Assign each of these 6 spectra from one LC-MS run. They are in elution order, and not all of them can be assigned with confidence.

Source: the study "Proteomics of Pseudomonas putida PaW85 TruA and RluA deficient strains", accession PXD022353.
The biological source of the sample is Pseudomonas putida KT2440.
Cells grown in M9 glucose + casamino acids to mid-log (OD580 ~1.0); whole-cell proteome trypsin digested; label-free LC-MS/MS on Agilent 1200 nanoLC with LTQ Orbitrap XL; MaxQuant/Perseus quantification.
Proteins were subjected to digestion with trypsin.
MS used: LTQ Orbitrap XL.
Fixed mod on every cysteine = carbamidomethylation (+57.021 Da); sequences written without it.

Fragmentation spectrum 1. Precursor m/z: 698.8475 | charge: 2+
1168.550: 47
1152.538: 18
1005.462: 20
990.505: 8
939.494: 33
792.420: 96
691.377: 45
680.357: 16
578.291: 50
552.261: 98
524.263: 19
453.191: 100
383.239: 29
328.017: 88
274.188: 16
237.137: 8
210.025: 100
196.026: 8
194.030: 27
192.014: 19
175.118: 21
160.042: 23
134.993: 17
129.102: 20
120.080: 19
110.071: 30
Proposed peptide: INDNFTLTNTSR with an M+1 precursor (firm, 98%)
Calculated monoisotopic mass: 1394.6790 Da | Protein match: TonB-dependent receptor (PP_3612, Q88GV5) | Organism: Pseudomonas putida
Annotation: 175.118 y_1, 578.291 y_5, 691.377 y_6, 792.420 y_7, 939.494 y_8, 1168.550 y_10, 120.080 immonium F

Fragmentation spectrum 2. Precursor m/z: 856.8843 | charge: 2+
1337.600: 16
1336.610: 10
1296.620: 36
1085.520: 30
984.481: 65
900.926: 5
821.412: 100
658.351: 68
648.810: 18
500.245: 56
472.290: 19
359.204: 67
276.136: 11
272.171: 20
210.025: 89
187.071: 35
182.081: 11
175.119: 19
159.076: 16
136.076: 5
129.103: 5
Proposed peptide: DAGN[Deamidated]GPNTYYGEISPR with an M+1 precursor (good, 90%)
Calculated monoisotopic mass: 1710.7485 Da | Protein match: Nucleoside-specific outer membrane channel protein Tsx (PP_4293, Q88F07) | Organism: Pseudomonas putida
Annotation: 175.119 y_1, 272.171 y_2, 359.204 y_3, 472.290 y_4, 658.351 y_6, 821.412 y_7, 984.481 y_8, 1085.520 y_9, 1296.620 y_11, 648.810 y_11^2+, 187.071 b_2, 1336.610 y_12-17, 159.076 a_2, 136.076 immonium Y

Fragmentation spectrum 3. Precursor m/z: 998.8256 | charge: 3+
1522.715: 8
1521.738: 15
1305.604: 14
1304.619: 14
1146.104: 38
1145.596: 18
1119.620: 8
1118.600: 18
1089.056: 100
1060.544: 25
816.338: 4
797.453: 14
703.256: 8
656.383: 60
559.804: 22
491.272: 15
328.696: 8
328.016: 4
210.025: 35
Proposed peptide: IGEDCQIGPNVQIYTADHPLDPEVRR with an M+2 precursor (tentative, 60%)
Annotation: 656.383 y_5, 328.696 y_5^2+, 491.272 y_8^2+, 1118.600 y_9, 559.804 y_9^2+, 1060.544 y_18^2+, 1089.056 y_19^2+, 1145.596 y_20^2+, 1146.104 y_20^2+ 13C

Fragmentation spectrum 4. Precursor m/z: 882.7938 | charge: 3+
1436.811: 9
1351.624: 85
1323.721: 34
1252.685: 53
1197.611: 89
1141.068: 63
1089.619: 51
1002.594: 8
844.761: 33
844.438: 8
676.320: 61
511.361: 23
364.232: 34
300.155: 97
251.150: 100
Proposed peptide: IHIEDAIEAPAVGVDTPEDLERVR with an M+2 precursor (tentative, 60%)
Annotation: 1141.068 y_21^2+, 1197.611 y_22^2+, 251.150 b_2, 364.232 b_3, 300.155 int. DAI

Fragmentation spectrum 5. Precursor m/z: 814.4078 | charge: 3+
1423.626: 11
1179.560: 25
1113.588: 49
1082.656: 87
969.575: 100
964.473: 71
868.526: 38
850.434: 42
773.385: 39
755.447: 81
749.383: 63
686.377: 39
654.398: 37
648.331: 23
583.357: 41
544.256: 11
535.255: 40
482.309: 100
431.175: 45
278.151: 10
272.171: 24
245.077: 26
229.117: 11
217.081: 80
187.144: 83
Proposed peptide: TLNNSFIILDESQNTTLEQMK with an M+2 precursor (good, 85%)
Calculated monoisotopic mass: 2438.1999 Da | Protein match: PhoH-like protein (ybeZ, Q88DN7) | Organism: Pseudomonas putida
Annotation: 278.151 y_2, 535.255 y_4, 648.331 y_5, 749.383 y_6, 850.434 y_7, 964.473 y_8, 1179.560 y_10, 1423.626 y_12, 773.385 b_7-17, 1113.588 b_10-18, 187.144 a_2

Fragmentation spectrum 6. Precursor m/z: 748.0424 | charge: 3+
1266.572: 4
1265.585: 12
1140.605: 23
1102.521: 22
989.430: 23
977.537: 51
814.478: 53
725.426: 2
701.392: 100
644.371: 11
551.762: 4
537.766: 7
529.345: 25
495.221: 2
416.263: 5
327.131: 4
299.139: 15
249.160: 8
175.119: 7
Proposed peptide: SAN[Deamidated]CLKAENIYYIGDLIQR (tentative, 60%) or SANCLKAEN[Deamidated]IYYIGDLIQR (speculative, 35%)
Protein match: DNA-directed RNA polymerase subunit alpha (rpoA, Q88QL1) | Organism: Pseudomonas putida
Annotation, assuming the first: 175.119 y_1, 416.263 y_3, 529.345 y_4, 644.371 y_5, 701.392 y_6, 814.478 y_7, 977.537 y_8, 1140.605 y_9, 989.430 b_9, 495.221 b_9^2+, 1102.521 b_10, 551.762 b_10^2+, 1265.585 b_11, 299.139 int. YY-28, 327.131 int. YY